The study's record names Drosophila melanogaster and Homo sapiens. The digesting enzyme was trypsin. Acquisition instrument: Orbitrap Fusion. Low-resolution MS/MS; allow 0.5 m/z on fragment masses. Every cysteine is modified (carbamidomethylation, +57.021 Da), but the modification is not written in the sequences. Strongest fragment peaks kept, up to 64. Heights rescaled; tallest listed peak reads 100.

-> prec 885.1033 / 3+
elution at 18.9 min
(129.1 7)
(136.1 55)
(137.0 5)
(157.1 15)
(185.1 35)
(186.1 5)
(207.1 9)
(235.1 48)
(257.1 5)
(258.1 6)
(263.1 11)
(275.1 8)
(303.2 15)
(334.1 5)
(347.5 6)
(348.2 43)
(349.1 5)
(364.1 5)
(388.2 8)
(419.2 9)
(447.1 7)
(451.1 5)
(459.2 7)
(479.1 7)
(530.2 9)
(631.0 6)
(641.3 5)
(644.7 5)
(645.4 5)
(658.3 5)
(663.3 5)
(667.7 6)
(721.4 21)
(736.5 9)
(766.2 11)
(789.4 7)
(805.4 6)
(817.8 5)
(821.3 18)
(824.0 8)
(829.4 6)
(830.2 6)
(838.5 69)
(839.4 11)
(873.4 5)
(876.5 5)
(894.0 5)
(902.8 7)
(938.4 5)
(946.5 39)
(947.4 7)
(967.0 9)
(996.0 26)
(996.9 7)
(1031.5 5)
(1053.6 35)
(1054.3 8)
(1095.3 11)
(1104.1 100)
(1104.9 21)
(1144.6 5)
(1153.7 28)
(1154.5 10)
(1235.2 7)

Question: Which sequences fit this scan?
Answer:
- IAYVTDVSEPHPSNSNHFQAALQK (secure, 99%)

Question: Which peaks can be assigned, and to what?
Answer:
1104.1: y20++
838.5: y15++
136.1: immonium Y
348.2: b3
946.5: y17++
1053.6: y19++
185.1: b2
1153.7: y21++
996.0: y18++
721.4: y13++
821.3: a8
157.1: a2
1095.3: y20-H2O++
530.2: y5
419.2: a4
736.5: y20+++
824.0: y22+++
275.1: y2
388.2: y3
129.1: y1-H2O
447.1: b4
459.2: y4
1235.2: y22++
805.4: y7
258.1: y2-NH3
658.3: y6
645.4: b6-H2O
257.1: y2-H2O
663.3: b6
641.3: y6-NH3

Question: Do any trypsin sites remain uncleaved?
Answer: No missed cleavages.